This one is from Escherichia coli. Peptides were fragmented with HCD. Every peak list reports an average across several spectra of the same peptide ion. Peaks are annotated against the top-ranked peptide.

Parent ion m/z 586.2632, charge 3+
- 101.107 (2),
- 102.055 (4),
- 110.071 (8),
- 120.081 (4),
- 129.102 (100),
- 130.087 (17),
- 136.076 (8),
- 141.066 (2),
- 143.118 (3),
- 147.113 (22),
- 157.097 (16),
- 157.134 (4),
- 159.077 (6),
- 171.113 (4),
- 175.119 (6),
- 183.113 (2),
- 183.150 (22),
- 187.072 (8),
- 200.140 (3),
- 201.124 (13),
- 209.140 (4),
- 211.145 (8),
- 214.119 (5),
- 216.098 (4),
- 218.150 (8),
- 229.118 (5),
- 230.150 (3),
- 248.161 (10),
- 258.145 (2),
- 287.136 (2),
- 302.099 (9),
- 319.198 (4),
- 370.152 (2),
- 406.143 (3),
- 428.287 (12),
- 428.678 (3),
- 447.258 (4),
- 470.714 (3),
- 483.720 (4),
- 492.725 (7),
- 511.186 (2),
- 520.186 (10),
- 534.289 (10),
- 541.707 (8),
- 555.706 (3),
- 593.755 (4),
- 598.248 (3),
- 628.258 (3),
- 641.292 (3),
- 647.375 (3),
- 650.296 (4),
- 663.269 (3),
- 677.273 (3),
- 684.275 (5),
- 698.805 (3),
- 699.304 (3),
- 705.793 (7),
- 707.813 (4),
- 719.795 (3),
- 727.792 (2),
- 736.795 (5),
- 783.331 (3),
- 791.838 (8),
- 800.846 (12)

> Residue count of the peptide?
Peptide length = 19 residues.

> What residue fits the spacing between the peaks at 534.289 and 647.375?
The separation is 113.086, consistent with leucine or isoleucine (L/I) at residue mass 113.084.

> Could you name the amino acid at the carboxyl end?
That is lysine (K).

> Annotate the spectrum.
129.102 -> a2; 147.113 -> y1; 130.087 -> y1-NH3; 157.097 -> b2; 201.124 -> internal IS; 800.846 -> y17^2; 248.161 -> y2; 534.289 -> y6; 302.099 -> internal GED; 187.072 -> internal GE; 791.838 -> y17-H2O^2; 159.077 -> internal GE-CO; 214.119 -> b3; 229.118 -> internal DI; 216.098 -> internal SGA; 593.755 -> y13^2; 650.296 -> y14^2; 102.055 -> imm(E); 707.813 -> y15^2; 447.258 -> y5; 319.198 -> y3; 230.150 -> y2-H2O; 641.292 -> y14-H2O^2; 699.304 -> y15-NH3^2; 647.375 -> y7; 698.805 -> y15-H2O^2; 287.136 -> internal SGAA; 183.113 -> internal IS-H2O; 258.145 -> internal ISG; 101.107 -> imm(K)

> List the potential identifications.
GVGEDISDGGNAISGAATK + a potassium ion in place of a proton (+37.956 Da) (site open) - confident, 99%

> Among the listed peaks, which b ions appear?
b2 and b3.

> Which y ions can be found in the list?
y1, y2, y3, y5, y6, y7, y13, y14, y15 and y17.